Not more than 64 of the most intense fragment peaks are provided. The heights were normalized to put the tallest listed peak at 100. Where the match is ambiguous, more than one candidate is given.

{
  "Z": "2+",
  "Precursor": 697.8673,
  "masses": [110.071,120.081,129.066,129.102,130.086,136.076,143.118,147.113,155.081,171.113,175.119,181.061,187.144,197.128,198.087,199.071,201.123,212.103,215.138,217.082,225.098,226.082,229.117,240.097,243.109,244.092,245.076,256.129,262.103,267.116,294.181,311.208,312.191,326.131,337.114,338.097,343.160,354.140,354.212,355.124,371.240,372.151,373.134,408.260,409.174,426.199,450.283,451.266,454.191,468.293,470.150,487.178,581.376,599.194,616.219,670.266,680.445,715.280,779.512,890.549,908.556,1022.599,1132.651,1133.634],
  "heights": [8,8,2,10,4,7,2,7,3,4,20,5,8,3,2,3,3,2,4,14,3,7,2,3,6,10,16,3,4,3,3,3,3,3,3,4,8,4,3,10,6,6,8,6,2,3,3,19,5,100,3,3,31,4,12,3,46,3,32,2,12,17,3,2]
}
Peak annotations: 175.119 (y1 +R) | 371.240 (y3 +PV) | 468.293 (y4 +P) | 581.376 (y5 +L) | 680.445 (y6 +V) | 779.512 (y7 +V) | 908.556 (y8 +E) | 1022.599 (y9 +N) | 245.076 (b2 +DE) | 373.134 (b3 +Q) | 487.178 (b4 +N) | 616.219 (b5 +E) | 354.212 (y3-NH3) | 450.283 (y4-H2O) | 451.266 (y4-NH3) | 890.549 (y8-H2O) | 1132.651 (y10-H2O) | 1133.634 (y10-NH3) | 355.124 (b3-H2O) | 470.150 (b4-NH3) | 599.194 (b5-NH3) | 217.082 (a2) | 197.128 (internal-PV) | 201.123 (internal-EV-CO) | 226.082 (internal-NE-H2O) | 229.117 (internal-EV) | 243.109 (internal-QN) | 244.092 (internal-NE) | 294.181 (internal-PPV) | 343.160 (internal-NEV) | 354.140 (internal-EQN-H2O) | 372.151 (internal-EQN)
Plausible peptides:
* DEQNEVVLPPVR (confidence 0.99)
Molecular formula: C60H99N17O21
Monoisotopic mass: 1393.7201 Da
Intensity explained: 76%
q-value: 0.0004
From protein: Ribosome biogenesis protein BRX1 homolog (SFRICE_001397, A0A2H1V4Z2)
Position in protein: 22-33
Protein's organism: Spodoptera frugiperda
Observed mass: 1393.720 Da
Stretches of unproven order: D1-E2, P10-V11

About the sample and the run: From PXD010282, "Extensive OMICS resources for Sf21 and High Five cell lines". Organisms in this study: Spodoptera frugiperda and Trichoplusia ni. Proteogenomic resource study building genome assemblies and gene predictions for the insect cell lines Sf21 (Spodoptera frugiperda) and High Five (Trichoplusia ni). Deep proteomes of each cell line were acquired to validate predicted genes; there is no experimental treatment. Sample details: strain: Sf21; material: cells; extract: tryptic peptides, high pH reversed-phase prefractionated; method: MaxQuant Andromeda peak list, HCD FTMS. The digest was prepared with trypsin. Peaks come from MaxQuant's processed lists, in which most multiply charged fragments are given as 1+.